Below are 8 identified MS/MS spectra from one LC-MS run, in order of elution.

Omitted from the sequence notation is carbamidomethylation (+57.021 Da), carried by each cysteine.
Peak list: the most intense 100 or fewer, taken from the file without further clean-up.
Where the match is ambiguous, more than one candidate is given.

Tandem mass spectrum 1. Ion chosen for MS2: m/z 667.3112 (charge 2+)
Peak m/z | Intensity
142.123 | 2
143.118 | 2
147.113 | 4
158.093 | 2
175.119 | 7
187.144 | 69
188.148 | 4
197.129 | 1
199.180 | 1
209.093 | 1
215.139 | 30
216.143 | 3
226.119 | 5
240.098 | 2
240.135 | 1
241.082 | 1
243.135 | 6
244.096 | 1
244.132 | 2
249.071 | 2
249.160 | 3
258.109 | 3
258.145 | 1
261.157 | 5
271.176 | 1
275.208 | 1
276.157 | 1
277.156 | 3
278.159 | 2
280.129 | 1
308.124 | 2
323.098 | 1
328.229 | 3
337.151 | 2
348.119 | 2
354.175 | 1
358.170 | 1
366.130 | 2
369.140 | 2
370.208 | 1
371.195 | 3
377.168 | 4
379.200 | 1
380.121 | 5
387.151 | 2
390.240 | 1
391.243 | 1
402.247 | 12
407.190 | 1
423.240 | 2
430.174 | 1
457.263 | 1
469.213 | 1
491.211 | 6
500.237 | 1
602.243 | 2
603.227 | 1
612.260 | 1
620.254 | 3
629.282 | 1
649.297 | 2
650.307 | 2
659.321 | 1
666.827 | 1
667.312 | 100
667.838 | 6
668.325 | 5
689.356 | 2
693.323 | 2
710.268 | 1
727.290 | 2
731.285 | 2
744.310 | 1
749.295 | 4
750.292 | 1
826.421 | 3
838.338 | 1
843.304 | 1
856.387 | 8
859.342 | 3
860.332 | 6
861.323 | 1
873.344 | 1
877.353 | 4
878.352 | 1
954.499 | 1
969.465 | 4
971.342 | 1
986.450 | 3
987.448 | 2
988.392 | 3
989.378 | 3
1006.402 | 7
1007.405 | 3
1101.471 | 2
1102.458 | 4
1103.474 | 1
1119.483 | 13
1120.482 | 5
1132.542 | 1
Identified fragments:
m/z 249.071: y2 +DD
m/z 377.168: y3 +K
m/z 491.211: y4 +N
m/z 620.254: y5 +E
m/z 749.295: y6 +E
m/z 877.353: y7 +Q
m/z 1006.402: y8 +E
m/z 1119.483: y9 +L
m/z 215.139: b2 +TI
m/z 328.229: b3 +L
m/z 457.263: b4 +E
m/z 602.243: y5-18
m/z 603.227: y5-17
m/z 731.285: y6-18
m/z 859.342: y7-18
m/z 860.332: y7-17
m/z 430.174: y7-18^2
m/z 988.392: y8-18
m/z 989.378: y8-17
m/z 1101.471: y9-18
m/z 1102.458: y9-17
m/z 197.129: b2-18
m/z 187.144: a2
m/z 667.312: precursor^2
m/z 240.098: internal-EQ-18
m/z 243.135: internal-LE
m/z 244.096: internal-EN
m/z 244.132: internal-KD
m/z 258.109: internal-EQ
m/z 358.170: internal-NKD
m/z 369.140: internal-EQE-18
m/z 371.195: internal-LEQ
m/z 387.151: internal-EQE
m/z 500.237: internal-LEQE
m/z 188.148: a2 isotope
m/z 216.143: b2 isotope
m/z 750.292: y6 isotope
m/z 878.352: y7 isotope
m/z 1007.405: y8 isotope
m/z 1120.482: y9 isotope
Top candidate: TILEQEENKDD
Confidence in the match: 99%
Error: +2.5 ppm
Source protein: V-type proton ATPase subunit a (A0A8R1WN65)

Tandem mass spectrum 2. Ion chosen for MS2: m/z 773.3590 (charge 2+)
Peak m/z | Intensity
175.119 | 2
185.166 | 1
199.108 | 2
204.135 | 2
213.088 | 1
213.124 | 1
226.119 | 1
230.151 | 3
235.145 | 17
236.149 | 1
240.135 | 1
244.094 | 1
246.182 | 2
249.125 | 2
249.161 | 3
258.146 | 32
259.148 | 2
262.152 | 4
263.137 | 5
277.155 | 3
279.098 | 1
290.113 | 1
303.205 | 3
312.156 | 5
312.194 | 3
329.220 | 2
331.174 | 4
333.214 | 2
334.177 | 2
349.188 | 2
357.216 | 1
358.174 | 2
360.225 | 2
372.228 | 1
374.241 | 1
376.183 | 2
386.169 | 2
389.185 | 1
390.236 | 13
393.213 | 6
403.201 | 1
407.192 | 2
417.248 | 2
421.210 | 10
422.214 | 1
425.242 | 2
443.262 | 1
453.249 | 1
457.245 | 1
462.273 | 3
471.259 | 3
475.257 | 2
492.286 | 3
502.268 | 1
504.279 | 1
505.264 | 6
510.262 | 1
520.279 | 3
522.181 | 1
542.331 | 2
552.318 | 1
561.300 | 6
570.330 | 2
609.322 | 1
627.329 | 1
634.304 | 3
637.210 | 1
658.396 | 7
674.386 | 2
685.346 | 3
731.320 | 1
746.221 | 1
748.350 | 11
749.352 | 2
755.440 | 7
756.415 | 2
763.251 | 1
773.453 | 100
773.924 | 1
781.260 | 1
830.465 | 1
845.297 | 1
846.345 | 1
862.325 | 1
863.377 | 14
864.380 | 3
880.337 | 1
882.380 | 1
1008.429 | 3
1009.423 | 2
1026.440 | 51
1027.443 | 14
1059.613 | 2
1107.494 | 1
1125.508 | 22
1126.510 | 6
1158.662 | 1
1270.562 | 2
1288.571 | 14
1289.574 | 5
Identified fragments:
m/z 246.182: y2 +VK
m/z 333.214: y3 +S
m/z 390.236: y4 +G
m/z 505.264: y5 +D
m/z 634.304: y6 +E
m/z 748.350: y7 +N
m/z 863.377: y8 +D
m/z 1026.440: y9 +Y
m/z 1125.508: y10 +V
m/z 1288.571: y11 +Y
m/z 258.146: b3 +SGI
m/z 421.210: b4 +Y
m/z 520.279: b5 +V
m/z 372.228: y4-18
m/z 731.320: y7-17
m/z 846.345: y8-17
m/z 1008.429: y9-18
m/z 1107.494: y10-18
m/z 1270.562: y11-18
m/z 240.135: b3-18
m/z 403.201: b4-18
m/z 502.268: b5-18
m/z 230.151: a3
m/z 393.213: a4
m/z 492.286: a5
m/z 235.145: internal-YV-28
m/z 244.094: internal-NE
m/z 249.161: internal-IY-28
m/z 263.137: internal-YV
m/z 277.155: internal-IY
m/z 279.098: internal-YD
m/z 334.177: internal-GIY
m/z 522.181: internal-YDNE
m/z 236.149: internal-YV-28 isotope
m/z 259.148: b3 isotope
m/z 422.214: b4 isotope
m/z 749.352: y7 isotope
m/z 864.380: y8 isotope
m/z 1027.443: y9 isotope
m/z 1126.510: y10 isotope
m/z 1289.574: y11 isotope
Top candidate: SGIYVYDNEDGSVK
Confidence in the match: 99%
Error: +2.6 ppm
Source protein: Uncharacterized protein (101742613, A0A8R2AQY0)

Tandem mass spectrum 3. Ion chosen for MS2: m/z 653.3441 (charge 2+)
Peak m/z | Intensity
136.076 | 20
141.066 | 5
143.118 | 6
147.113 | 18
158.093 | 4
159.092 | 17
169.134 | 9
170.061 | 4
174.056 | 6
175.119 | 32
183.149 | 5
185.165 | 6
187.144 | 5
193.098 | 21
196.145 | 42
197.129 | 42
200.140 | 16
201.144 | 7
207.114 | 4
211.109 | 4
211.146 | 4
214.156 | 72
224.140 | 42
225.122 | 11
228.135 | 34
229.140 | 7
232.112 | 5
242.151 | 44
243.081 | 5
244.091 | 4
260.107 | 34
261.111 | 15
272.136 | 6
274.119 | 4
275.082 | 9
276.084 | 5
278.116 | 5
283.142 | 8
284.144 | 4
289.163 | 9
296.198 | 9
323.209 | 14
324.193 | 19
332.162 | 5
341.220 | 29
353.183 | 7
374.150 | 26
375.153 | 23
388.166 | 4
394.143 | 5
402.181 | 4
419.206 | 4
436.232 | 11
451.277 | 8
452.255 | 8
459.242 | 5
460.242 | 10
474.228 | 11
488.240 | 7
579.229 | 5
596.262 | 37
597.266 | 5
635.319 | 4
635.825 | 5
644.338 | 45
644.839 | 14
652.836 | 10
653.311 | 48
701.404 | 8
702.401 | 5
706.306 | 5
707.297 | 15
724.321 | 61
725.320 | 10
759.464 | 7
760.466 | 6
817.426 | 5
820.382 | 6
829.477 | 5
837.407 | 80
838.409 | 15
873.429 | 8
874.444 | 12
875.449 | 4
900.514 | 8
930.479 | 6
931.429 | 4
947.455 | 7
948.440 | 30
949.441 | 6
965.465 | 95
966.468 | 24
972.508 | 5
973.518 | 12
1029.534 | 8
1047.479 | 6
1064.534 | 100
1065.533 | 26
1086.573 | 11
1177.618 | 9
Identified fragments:
m/z 175.119: y1 +R
m/z 289.163: y2 +N
m/z 436.232: y3 +F
m/z 596.262: y4 +C
m/z 724.321: y5 +Q
m/z 837.407: y6 +L
m/z 419.206: y6^2
m/z 965.465: y7 +Q
m/z 1064.534: y8 +V
m/z 1177.618: y9 +L
m/z 242.151: b2 +QL
m/z 341.220: b3 +V
m/z 158.093: y1-17
m/z 272.136: y2-17
m/z 707.297: y5-17
m/z 820.382: y6-17
m/z 948.440: y7-17
m/z 224.140: b2-18
m/z 225.122: b2-17
m/z 323.209: b3-18
m/z 324.193: b3-17
m/z 452.255: b4-17
m/z 214.156: a2
m/z 644.338: precursor-18^2
m/z 200.140: internal-VQ-28
m/z 228.135: internal-VQ
m/z 402.181: internal-LQC
m/z 229.140: internal-VQ isotope
m/z 597.266: y4 isotope
m/z 644.839: precursor-18^2 isotope
m/z 725.320: y5 isotope
m/z 838.409: y6 isotope
m/z 949.441: y7-17 isotope
m/z 966.468: y7 isotope
m/z 1065.533: y8 isotope
Top candidate: QLVQLQCFNR
Confidence in the match: 99%
Error: +5.9 ppm

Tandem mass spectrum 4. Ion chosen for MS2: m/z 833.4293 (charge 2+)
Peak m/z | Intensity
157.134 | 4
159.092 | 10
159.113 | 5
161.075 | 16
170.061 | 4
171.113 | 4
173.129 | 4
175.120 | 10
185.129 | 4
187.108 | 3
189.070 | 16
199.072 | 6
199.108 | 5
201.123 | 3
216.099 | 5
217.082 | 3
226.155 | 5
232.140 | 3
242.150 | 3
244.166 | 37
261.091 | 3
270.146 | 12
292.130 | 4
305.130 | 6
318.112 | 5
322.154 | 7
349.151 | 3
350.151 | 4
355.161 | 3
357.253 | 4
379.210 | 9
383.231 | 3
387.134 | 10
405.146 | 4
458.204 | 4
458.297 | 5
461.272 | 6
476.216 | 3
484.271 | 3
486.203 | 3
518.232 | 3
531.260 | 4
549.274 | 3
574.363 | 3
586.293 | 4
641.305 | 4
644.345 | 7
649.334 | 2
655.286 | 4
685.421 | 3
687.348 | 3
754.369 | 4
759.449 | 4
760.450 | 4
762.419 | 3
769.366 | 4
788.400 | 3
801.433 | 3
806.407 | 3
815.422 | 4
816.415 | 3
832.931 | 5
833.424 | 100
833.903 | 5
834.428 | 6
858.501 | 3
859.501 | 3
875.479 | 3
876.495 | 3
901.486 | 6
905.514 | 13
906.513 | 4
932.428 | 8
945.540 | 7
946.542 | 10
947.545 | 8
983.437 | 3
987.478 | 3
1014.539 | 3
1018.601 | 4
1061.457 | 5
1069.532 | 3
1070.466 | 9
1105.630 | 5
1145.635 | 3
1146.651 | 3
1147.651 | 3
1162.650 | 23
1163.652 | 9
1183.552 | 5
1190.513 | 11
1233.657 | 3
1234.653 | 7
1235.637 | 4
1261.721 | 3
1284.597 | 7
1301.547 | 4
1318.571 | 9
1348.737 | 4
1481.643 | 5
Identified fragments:
m/z 244.166: y2 +PK
m/z 357.253: y3 +I
m/z 458.297: y4 +T
m/z 685.421: y6 +QV
m/z 905.514: y8 +GY
m/z 1018.601: y9 +I
m/z 1105.630: y10 +S
m/z 1162.650: y11 +G
m/z 1261.721: y12 +V
m/z 1348.737: y13 +S
m/z 189.070: b2 +GM
m/z 318.112: b3 +E
m/z 405.146: b4 +S
m/z 226.155: y2-18
m/z 1145.635: y11-17
m/z 387.134: b4-18
m/z 486.203: b5-18
m/z 161.075: a2
m/z 349.151: internal-GYQ
m/z 906.513: y8 isotope
m/z 1163.652: y11 isotope
Top candidate: GMESVGSIGYQVTIPK
Confidence in the match: 99%
Error: -0.2 ppm
Source protein: Uncharacterized protein (101746245, A0A8R2AL55)
Likely also present: WYQEEYQFDGFR (2+), giving y1 175.120, b2 350.151, y3 379.210, y5 641.305, y6 769.366, y7 932.428, y9 1190.513, y10 1318.571, y11 1481.643

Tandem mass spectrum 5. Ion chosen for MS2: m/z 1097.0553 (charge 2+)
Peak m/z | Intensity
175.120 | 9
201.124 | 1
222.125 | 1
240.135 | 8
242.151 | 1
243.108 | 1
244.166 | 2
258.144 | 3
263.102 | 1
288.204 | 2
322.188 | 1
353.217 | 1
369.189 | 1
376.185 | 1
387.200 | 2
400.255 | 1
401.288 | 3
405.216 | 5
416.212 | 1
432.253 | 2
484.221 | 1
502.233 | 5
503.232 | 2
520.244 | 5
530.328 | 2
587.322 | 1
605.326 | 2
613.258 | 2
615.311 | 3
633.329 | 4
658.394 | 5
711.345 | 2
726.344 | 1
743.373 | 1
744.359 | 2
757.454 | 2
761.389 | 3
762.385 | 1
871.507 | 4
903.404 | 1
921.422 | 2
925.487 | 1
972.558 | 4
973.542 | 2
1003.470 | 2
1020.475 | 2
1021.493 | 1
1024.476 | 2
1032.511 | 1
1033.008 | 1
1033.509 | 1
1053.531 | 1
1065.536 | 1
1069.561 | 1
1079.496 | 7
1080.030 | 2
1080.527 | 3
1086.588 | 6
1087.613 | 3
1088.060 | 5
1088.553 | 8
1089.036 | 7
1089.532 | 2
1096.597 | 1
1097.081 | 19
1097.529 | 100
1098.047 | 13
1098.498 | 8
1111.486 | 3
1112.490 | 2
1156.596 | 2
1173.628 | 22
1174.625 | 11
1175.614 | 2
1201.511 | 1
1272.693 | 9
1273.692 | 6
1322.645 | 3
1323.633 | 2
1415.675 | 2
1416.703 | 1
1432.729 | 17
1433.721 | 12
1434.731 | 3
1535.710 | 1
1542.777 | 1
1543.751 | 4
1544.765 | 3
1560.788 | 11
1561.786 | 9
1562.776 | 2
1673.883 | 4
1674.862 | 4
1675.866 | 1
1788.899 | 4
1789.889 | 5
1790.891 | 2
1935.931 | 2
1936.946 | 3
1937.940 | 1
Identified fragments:
m/z 175.120: y1 +R
m/z 288.204: y2 +L
m/z 401.288: y3 +L
m/z 530.328: y4 +E
m/z 658.394: y5 +Q
m/z 757.454: y6 +V
m/z 871.507: y7 +N
m/z 972.558: y8 +T
m/z 1086.588: y9 +N
m/z 1173.628: y10 +S
m/z 587.322: y10^2
m/z 1272.693: y11 +V
m/z 1432.729: y12 +C
m/z 1560.788: y13 +Q
m/z 1673.883: y14 +L
m/z 1788.899: y15 +D
m/z 1935.931: y16 +F
m/z 258.144: b2 +EK
m/z 405.216: b3 +F
m/z 520.244: b4 +D
m/z 633.329: b5 +L
m/z 761.389: b6 +Q
m/z 921.422: b7 +C
m/z 1020.475: b8 +V
m/z 1535.710: b13
m/z 1069.561: y9-17
m/z 1156.596: y10-17
m/z 1415.675: y12-17
m/z 1542.777: y13-18
m/z 1543.751: y13-17
m/z 240.135: b2-18
m/z 387.200: b3-18
m/z 502.233: b4-18
m/z 615.311: b5-18
m/z 743.373: b6-18
m/z 744.359: b6-17
m/z 903.404: b7-18
m/z 1003.470: b8-17
m/z 1088.060: precursor-18^2
m/z 1088.553: precursor-17^2
m/z 242.151: internal-LQ
m/z 263.102: internal-FD
m/z 503.232: b4-18 isotope
m/z 1174.625: y10 isotope
m/z 1273.692: y11 isotope
m/z 1433.721: y12 isotope
m/z 1434.731: y12 2nd isotope
m/z 1544.765: y13-17 isotope
m/z 1561.786: y13 isotope
m/z 1789.889: y15 isotope
m/z 1790.891: y15 2nd isotope
m/z 1936.946: y16 isotope
m/z 1937.940: y16 2nd isotope
Top candidate: EKFDLQCVSNTNVQELLR
Confidence in the match: 99%
Error: +3.0 ppm
Source protein: Nucleolar protein 58 (101742458, A0A8R2AP36)

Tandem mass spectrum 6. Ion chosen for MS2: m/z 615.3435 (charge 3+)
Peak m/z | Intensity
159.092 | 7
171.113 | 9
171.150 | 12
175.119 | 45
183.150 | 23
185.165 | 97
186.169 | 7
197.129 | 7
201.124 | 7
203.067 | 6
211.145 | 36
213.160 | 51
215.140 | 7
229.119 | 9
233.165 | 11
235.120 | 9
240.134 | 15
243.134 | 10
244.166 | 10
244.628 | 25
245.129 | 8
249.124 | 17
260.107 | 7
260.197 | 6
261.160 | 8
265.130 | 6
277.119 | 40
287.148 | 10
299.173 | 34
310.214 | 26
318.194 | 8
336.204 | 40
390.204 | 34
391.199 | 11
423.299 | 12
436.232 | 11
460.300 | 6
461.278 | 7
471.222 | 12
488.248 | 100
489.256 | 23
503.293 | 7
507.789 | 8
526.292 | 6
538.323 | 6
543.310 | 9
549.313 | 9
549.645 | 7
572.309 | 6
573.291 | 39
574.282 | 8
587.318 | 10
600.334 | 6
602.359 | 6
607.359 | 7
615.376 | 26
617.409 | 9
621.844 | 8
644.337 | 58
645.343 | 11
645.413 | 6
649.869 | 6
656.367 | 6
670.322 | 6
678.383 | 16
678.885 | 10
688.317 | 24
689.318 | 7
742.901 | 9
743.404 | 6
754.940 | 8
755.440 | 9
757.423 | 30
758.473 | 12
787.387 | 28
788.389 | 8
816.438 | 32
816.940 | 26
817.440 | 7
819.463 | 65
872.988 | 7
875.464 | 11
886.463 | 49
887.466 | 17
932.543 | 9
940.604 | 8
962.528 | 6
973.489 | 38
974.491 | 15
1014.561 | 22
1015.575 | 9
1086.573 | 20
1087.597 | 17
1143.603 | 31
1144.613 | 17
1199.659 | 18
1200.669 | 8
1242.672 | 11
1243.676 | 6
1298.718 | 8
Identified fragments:
m/z 175.119: y1 +R
m/z 391.199: y3 +TD
m/z 488.248: y4 +P
m/z 244.628: y4^2
m/z 587.318: y5 +V
m/z 644.337: y6 +G
m/z 757.423: y7 +L
m/z 886.463: y8 +E
m/z 1014.561: y9 +K
m/z 507.789: y9^2
m/z 1143.603: y10 +E
m/z 572.309: y10^2
m/z 1242.672: y11 +V
m/z 621.844: y11^2
m/z 678.383: y12^2 +L
m/z 742.901: y13^2 +E
m/z 816.438: y14^2 +F
m/z 872.988: y15^2 +L
m/z 213.160: b2 +VL
m/z 602.359: b5 +FEL
m/z 1087.597: b9
m/z 471.222: y4-17
m/z 185.165: a2
m/z 171.113: internal-LG
m/z 197.129: internal-VP
m/z 201.124: internal-VE-28
m/z 215.140: internal-EL-28
m/z 229.119: internal-VE
m/z 233.165: internal-LF-28
m/z 243.134: internal-EL
m/z 249.124: internal-FE-28
m/z 261.160: internal-LF
m/z 277.119: internal-FE
m/z 390.204: internal-LFE
m/z 186.169: a2 isotope
m/z 245.129: y4^2 isotope
m/z 645.343: y6 isotope
m/z 678.885: y12^2 isotope
m/z 743.404: y13^2 isotope
m/z 816.940: y14^2 isotope
m/z 817.440: y14^2 2nd isotope
m/z 887.466: y8 isotope
m/z 1144.613: y10 isotope
m/z 1243.676: y11 isotope
Top candidate: VLFELVEKELGVPTDR
Confidence in the match: 99%
Error: -0.2 ppm
Source protein: L-dopachrome isomerase (692890, Q2F5Y8)

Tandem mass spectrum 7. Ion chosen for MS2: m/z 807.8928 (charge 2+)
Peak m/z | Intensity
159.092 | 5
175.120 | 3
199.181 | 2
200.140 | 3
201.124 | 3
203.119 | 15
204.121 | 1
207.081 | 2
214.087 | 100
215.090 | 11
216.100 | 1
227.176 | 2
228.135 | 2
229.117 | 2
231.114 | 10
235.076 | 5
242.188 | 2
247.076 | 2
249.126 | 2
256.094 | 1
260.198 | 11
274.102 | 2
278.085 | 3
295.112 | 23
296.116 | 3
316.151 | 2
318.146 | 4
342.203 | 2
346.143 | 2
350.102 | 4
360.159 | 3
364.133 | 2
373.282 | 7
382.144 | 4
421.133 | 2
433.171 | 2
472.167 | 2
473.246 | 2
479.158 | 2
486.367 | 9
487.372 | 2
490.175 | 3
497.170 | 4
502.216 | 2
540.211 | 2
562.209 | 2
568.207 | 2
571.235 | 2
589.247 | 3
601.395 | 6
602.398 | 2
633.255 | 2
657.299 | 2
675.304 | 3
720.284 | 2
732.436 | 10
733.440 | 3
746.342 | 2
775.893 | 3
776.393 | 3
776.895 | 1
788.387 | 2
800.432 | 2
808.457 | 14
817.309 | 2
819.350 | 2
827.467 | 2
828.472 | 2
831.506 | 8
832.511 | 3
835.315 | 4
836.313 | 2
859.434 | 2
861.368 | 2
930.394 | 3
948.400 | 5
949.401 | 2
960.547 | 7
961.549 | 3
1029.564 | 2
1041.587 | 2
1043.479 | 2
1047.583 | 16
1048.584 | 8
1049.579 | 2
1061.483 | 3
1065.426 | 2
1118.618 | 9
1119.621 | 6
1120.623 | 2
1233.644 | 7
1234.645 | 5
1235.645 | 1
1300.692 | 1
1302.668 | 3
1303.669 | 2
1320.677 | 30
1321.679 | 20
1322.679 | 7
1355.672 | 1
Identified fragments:
m/z 260.198: y2 +LK
m/z 373.282: y3 +L
m/z 486.367: y4 +L
m/z 601.395: y5 +D
m/z 732.436: y6 +M
m/z 831.506: y7 +V
m/z 960.547: y8 +E
m/z 1047.583: y9 +S
m/z 1118.618: y10 +A
m/z 1233.644: y11 +D
m/z 1320.677: y12 +S
m/z 295.112: b2 +FM(+15.99)
m/z 382.144: b3 +S
m/z 497.170: b4 +D
m/z 568.207: b5 +A
m/z 242.188: y2-18
m/z 1029.564: y9-18
m/z 1302.668: y12-18
m/z 231.114: b2-64
m/z 318.146: b3-64
m/z 364.133: b3-18
m/z 433.171: b4-64
m/z 479.158: b4-18
m/z 720.284: b7-64
m/z 819.350: b8-64
m/z 1065.426: b10-64
m/z 540.211: a5
m/z 775.893: precursor-64^2
m/z 256.094: internal-SDA-18
m/z 274.102: internal-SDA
m/z 316.151: internal-SEV
m/z 342.203: internal-DLL
m/z 346.143: internal-VMD
m/z 350.102: internal-M(+15.99)SD
m/z 360.159: internal-EVM
m/z 473.246: internal-MDLL
m/z 296.116: b2 isotope
m/z 487.372: y4 isotope
m/z 602.398: y5 isotope
m/z 733.440: y6 isotope
m/z 776.393: precursor-64^2 isotope
m/z 776.895: precursor-64^2 2nd isotope
m/z 832.511: y7 isotope
m/z 961.549: y8 isotope
m/z 1048.584: y9 isotope
m/z 1049.579: y9 2nd isotope
m/z 1119.621: y10 isotope
m/z 1120.623: y10 2nd isotope
m/z 1234.645: y11 isotope
m/z 1235.645: y11 2nd isotope
m/z 1303.669: y12-18 isotope
m/z 1321.679: y12 isotope
m/z 1322.679: y12 2nd isotope
Top candidate: FM(+15.99)SDASEVMDLLLK
Confidence in the match: 99%
Error: +1.8 ppm
Source protein: TOG domain-containing protein (A0A8R2M1S6)

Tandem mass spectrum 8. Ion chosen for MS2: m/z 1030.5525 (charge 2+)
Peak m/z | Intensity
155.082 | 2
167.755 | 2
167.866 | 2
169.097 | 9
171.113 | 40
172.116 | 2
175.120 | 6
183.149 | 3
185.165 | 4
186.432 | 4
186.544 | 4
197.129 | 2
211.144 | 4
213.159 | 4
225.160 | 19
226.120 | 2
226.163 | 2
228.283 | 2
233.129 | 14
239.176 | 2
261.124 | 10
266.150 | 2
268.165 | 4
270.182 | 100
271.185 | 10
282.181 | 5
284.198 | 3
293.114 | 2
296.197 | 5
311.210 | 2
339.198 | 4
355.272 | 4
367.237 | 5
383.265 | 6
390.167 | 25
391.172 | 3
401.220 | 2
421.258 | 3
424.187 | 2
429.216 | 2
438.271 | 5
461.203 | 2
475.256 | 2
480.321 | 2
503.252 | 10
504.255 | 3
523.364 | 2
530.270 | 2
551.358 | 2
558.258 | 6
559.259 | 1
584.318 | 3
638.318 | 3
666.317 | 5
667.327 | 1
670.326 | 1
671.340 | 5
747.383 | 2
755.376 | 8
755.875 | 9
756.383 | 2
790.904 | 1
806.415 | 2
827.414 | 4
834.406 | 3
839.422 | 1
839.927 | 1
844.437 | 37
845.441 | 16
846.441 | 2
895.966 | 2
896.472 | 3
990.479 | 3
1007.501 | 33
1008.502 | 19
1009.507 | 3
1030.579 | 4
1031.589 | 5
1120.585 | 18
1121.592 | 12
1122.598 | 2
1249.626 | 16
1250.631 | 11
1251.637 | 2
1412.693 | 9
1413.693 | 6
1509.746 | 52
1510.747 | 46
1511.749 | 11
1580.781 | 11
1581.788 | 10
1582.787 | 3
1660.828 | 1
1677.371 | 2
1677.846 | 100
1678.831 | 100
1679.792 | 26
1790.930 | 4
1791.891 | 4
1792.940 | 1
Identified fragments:
m/z 175.120: y1 +R
m/z 421.258: y3 +FV
m/z 584.318: y4 +Y
m/z 747.383: y5 +Y
m/z 844.437: y6 +P
m/z 1007.501: y7 +Y
m/z 1120.585: y8 +I
m/z 1249.626: y9 +E
m/z 1412.693: y10 +Y
m/z 1509.746: y11 +P
m/z 755.376: y11^2
m/z 1580.781: y12 +A
m/z 790.904: y12^2
m/z 1677.846: y13 +P
m/z 839.422: y13^2
m/z 1790.930: y14 +L
m/z 895.966: y14^2
m/z 171.113: b2 +GI
m/z 270.182: b3 +V
m/z 383.265: b4 +L
m/z 480.321: b5 +P
m/z 551.358: b6 +A
m/z 827.414: y6-17
m/z 990.479: y7-17
m/z 1660.828: y13-17
m/z 355.272: a4
m/z 523.364: a6
m/z 169.097: internal-PA
m/z 183.149: internal-LP-28
m/z 185.165: internal-IV-28
m/z 211.144: internal-LP
m/z 213.159: internal-IV
m/z 233.129: internal-PY-28
m/z 261.124: internal-PY
m/z 266.150: internal-PAP
m/z 282.181: internal-LPA
m/z 293.114: internal-YE
m/z 390.167: internal-PYE
m/z 424.187: internal-YPY
m/z 429.216: internal-PAPY
m/z 461.203: internal-APYE
m/z 503.252: internal-PYEI
m/z 558.258: internal-PAPYE
m/z 666.317: internal-PYEIY
m/z 670.326: internal-PYYFV
m/z 671.340: internal-PAPYEI
m/z 172.116: b2 isotope
m/z 271.185: b3 isotope
m/z 391.172: internal-PYE isotope
m/z 504.255: internal-PYEI isotope
m/z 559.259: internal-PAPYE isotope
m/z 667.327: internal-PYEIY isotope
m/z 755.875: y11^2 isotope
m/z 756.383: y11^2 2nd isotope
m/z 839.927: y13^2 isotope
m/z 845.441: y6 isotope
m/z 846.441: y6 2nd isotope
m/z 896.472: y14^2 isotope
m/z 1008.502: y7 isotope
m/z 1009.507: y7 2nd isotope
m/z 1121.592: y8 isotope
m/z 1122.598: y8 2nd isotope
m/z 1250.631: y9 isotope
m/z 1251.637: y9 2nd isotope
m/z 1413.693: y10 isotope
m/z 1510.747: y11 isotope
m/z 1511.749: y11 2nd isotope
m/z 1581.788: y12 isotope
m/z 1582.787: y12 2nd isotope
Top candidate: GIVLPAPYEIYPYYFVR
Confidence in the match: 99%
Error: +4.2 ppm
Source protein: Uncharacterized protein (A0A8R2AQY1)

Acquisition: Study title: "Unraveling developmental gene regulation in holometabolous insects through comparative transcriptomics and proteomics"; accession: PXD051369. The sample derives from Bombyx mori. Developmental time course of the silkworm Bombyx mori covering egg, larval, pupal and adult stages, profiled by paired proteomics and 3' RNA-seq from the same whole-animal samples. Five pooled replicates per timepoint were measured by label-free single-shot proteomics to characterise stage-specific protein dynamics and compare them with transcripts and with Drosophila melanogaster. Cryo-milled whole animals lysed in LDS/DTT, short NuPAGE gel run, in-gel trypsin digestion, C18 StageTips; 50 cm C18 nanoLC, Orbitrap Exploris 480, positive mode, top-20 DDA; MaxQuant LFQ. Experimental condition: material: whole animal; time: pupa, day 3 post-pupation; stage: pupa. Peptides were produced with trypsin as the protease. The instrument was Orbitrap Exploris 480, and the fragmentation method was HCD.